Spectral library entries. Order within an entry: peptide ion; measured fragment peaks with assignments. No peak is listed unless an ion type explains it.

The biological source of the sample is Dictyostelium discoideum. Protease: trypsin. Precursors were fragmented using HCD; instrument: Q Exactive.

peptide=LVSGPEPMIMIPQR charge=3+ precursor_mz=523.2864
175.119 283 y1
185.165 384 a2
199.108 57 internal PE-CO
200.620 58 y3^2
201.106 161 internal PM-CO
213.161 144 b2
217.138 78 internal MI-CO
226.119 92 internal PQ
227.103 239 internal PE
229.101 141 internal PM
245.131 38 internal MI
284.125 45 internal GPE
324.156 47 internal PEP
342.185 169 internal PMI
371.157 80 internal SGPE
383.205 265 y3-NH3
400.231 999 y3
513.318 349 y4
565.301 85 b6-H2O
583.315 157 b6
644.357 927 y5
757.444 419 y6
811.414 120 b8
888.479 84 y7
985.537 384 y8
ID confidence: almost certain

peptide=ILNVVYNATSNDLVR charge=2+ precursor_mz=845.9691
136.076 358 immonium Y
175.120 153 y1
186.125 105 internal NV-CO
199.181 180 a2
214.118 97 internal NV
227.176 376 b2
228.135 176 internal LN
341.219 607 b3
875.472 144 y8
989.500 393 y9
1152.578 999 y10
1251.629 148 y11
ID confidence: almost certain

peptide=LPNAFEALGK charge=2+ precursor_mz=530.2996
84.045 52 immonium E-H2O
84.082 223 immonium K-NH3
86.097 999 immonium L/I
87.056 45 immonium N
102.056 74 immonium E
120.081 321 immonium F
129.103 216 y1-H2O
130.087 153 y1-NH3
147.113 160 y1
183.150 173 a2
186.089 46 internal NA
186.124 50 y2-H2O
204.135 388 y2
211.146 49 b2
212.104 275 internal PN
283.140 247 internal PNA
317.220 126 y3
348.157 63 internal AFE
388.260 62 y4
465.245 61 y9-NH3^2
473.756 458 y9^2
517.302 124 y5
664.369 131 y6
735.404 170 y7
849.452 325 y8
ID confidence: almost certain

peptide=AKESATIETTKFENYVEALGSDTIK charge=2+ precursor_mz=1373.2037
200.141 96 b2
361.246 179 y3
563.311 140 y5
588.300 150 b6
620.328 999 y6
701.384 174 b7
733.409 461 y7
804.447 542 y8
830.425 163 b8
933.490 420 y9
1032.530 212 b10
1195.614 199 y11
1364.171 407 precursor-H2O^2
1364.703 784 precursor-NH3^2
1585.767 489 y14
1586.778 584 y14+i
1713.871 430 y15
ID confidence: almost certain

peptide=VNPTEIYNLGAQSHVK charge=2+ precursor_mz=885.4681
129.103 170 y1-H2O
130.087 60 y1-NH3
136.076 82 immonium Y
147.113 81 y1
171.114 105 internal LG
181.098 226 internal PT-H2O
186.125 45 a2
197.093 57 b2-NH3
199.109 223 internal PT
214.119 319 b2
225.099 54 internal SH
310.140 452 internal PTE-H2O
328.151 629 internal PTE
383.241 240 y3
441.236 219 internal PTEI
470.274 195 y4
520.246 66 internal EIYN
523.258 86 b5-H2O
524.241 58 b5-NH3
541.264 83 b5
598.332 85 y5
604.301 79 internal PTEIY
718.343 84 internal PTEIYN
726.394 942 y7
778.908 456 y14^2
839.479 361 y8
936.483 89 y9-NH3
953.521 645 y9
1116.583 999 y10
1229.673 482 y11
1358.721 285 y12
1459.772 182 y13
1556.803 212 y14
ID confidence: almost certain

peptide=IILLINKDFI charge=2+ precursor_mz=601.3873
84.082 119 immonium K-NH3
86.097 999 immonium L/I
120.081 148 immonium F
132.102 34 y1
199.181 654 a2
227.176 498 b2
243.146 146 internal NK
340.260 153 b3
358.172 49 internal NKD
471.259 45 internal INKD
522.292 33 y4
618.329 37 y5-H2O
636.337 74 y5
731.413 30 y6-H2O
749.418 88 y6
923.598 31 b8
ID confidence: almost certain